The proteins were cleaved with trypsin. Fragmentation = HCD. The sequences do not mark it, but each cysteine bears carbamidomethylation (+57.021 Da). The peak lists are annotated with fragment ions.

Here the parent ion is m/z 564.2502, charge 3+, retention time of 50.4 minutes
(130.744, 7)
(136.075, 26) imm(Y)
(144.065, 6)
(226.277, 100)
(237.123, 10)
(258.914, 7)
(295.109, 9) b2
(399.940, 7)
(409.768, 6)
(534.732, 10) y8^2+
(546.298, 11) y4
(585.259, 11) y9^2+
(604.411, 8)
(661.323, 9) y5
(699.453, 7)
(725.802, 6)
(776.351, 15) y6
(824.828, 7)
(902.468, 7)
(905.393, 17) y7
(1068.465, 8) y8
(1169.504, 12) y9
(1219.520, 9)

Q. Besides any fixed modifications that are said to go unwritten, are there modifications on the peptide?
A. Yes. Modification list: oxidation on M1.

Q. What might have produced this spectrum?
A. M[Oxidation]FNITYEDDDRQK, 0.99

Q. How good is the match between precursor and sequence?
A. The calculated m/z is 564.2508, so the error is -1.0 ppm.